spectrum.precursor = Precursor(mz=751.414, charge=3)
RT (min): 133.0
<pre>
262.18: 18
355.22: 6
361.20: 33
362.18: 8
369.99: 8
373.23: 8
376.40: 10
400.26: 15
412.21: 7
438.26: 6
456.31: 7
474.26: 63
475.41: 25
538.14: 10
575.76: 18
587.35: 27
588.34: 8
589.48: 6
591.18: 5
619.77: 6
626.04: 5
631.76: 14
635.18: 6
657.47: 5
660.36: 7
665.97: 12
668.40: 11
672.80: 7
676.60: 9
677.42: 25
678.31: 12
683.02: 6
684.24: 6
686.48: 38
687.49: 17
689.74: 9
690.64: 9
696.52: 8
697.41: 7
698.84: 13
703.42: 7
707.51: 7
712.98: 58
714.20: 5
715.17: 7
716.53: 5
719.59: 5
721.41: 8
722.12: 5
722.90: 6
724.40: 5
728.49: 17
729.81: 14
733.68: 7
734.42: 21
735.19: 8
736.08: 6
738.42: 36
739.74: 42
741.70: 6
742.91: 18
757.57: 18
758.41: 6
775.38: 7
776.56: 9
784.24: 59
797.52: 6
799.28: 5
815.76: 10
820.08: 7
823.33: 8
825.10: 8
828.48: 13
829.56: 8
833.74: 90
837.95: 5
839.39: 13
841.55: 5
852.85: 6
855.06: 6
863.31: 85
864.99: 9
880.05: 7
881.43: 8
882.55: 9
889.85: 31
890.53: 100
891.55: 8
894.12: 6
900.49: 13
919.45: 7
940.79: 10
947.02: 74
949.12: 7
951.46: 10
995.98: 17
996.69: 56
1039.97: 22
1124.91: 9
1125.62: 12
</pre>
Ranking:
- TGTITPGNASPIADGAAAVLLVSR: 90%
Modifications: none | Molecular formula: C97H166N28O33 | Intensity explained: 36% | Protein: acetyl-CoA C-acetyltransferase (PAPYR_10367, A0ABQ8U685) | Protein positions: 239-262 | Protein's organism: Paratrimastix pyriformis | Neutral mass: 2251.220 Da | Residues whose order the peaks leave open: T1-I4, T5-P6, G7-S10, P11-A16, S23-R24
Fragment annotation: y2+ = 262.18, y3+ = 361.20, y5+ = 587.35, y6+ = 686.48, y7+ = 757.57, y8+ = 828.48, y18++ = 841.55, y20++ = 940.79, b4+ = 373.23, b10+ = 900.49, b16++ = 712.98, b18++ = 784.24, b19++ = 833.74, b22++ = 995.98, y9-NH3+ = 882.55, y12-NH3+ = 1125.62, b4-H2O+ = 355.22, b8-H2O+ = 724.40, y4+ or b5+ = 474.26, y19++ or b20++ = 889.85, y3+ M+1 = 362.18, y5+ M+1 = 588.34, y6+ M+1 = 687.49, y7+ M+1 = 758.41, y8+ M+1 = 829.56

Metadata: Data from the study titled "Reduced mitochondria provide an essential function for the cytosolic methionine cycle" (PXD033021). Species sampled: Paratrimastix pyriformis. The proteins had been digested by trypsin. Peptides were fragmented with CID and the spectra were recorded on Orbitrap Fusion. Fragment tolerance: 0.5 m/z.